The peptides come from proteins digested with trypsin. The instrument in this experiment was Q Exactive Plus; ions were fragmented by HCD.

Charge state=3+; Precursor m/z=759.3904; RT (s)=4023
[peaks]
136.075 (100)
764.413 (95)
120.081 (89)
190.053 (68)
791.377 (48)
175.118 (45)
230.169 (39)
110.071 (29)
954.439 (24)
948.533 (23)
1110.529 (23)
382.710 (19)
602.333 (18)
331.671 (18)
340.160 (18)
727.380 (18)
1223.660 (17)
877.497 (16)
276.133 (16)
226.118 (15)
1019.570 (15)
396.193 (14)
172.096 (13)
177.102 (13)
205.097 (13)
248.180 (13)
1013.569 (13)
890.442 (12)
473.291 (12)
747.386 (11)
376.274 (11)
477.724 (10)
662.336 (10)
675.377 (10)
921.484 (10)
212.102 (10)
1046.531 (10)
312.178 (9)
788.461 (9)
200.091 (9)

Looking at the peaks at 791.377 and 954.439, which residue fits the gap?
The residue matching the gap of 163.062 is tyrosine (Y), residue mass 163.063.

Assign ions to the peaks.
* 175.12 = y1 +R
* 312.18 = y2 +H
* 764.41 = y6
* 382.71 = y6²⁺
* 877.50 = y7 +L
* 948.53 = y8 +A
* 1019.57 = y9 +A
* 1223.66 = y11 +GF
* 190.05 = b1 +[Acetyl]-M[Oxidation]
* 662.34 = b3 +DK[TMT6plex]
* 331.67 = b3²⁺
* 791.38 = b4 +E
* 396.19 = b4²⁺
* 954.44 = b5 +Y
* 477.72 = b5²⁺
* 1110.53 = b7 +VG
* 747.39 = y6-NH3
* 727.38 = b4-CH4SO
* 890.44 = b5-CH4SO
* 1046.53 = b7-CH4SO
* 177.10 = internal-GF-CO
* 205.10 = internal-GF
* 212.10 = internal-PN
* 276.13 = internal-GFA
* 340.16 = internal-PNQ
* 473.29 = internal-DK[TMT6plex]
* 602.33 = internal-DK[TMT6plex]E
* 110.07 = imm. H
* 120.08 = imm. F
* 136.08 = imm. Y
* 230.17 = cleaved tag

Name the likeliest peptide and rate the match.
[Acetyl]-M[Oxidation]DK[TMT6plex]EYVGFAALPNQLHR (confident)

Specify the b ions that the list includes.
b1, b3, b4, b5 and b7.

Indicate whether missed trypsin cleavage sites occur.
1, namely after K3.